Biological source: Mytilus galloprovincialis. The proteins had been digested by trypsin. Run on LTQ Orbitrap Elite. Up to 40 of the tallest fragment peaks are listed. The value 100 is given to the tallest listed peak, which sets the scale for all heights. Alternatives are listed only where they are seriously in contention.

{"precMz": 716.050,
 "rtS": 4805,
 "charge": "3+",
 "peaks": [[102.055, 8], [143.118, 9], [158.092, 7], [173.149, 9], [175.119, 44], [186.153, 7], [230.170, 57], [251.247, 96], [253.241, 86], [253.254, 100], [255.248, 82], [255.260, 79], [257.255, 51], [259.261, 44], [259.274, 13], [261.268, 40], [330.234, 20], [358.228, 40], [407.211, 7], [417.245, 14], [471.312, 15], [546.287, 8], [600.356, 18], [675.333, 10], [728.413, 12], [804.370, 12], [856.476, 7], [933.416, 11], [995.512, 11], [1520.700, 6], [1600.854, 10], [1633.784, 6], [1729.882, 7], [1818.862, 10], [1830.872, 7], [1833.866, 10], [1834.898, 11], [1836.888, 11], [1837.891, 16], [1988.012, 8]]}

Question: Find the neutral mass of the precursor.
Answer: Multiplying (m/z − 1.00728) by 3 gives a neutral mass of 2145.128 Da.

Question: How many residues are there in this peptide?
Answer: 13 residues.

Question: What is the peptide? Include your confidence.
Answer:
* [+229.1629]-QIEQQK[+229.1629]EEEELER | 99%

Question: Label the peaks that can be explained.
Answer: immonium E (102.055); y1-NH3 (158.092); y1 (175.119); intact tag (230.170); a1 (330.234); b1 (358.228); y3 (417.245); b2 (471.312); y4 (546.287); b3 (600.356); y5 (675.333); b4 (728.413); y6 (804.370); b5 (856.476); y7 (933.416); b9 (1600.854)

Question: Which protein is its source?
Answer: FAS-associated factor 2 (MGAL_10B071324, A0A8B6F1Y8), residues 321 to 333 (shared; other genes: 1).

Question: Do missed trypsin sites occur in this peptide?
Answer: 1, namely after K6.

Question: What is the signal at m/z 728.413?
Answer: It is b4 at m/z 728.413: the first 4 residues (QIEQ), charge 1+.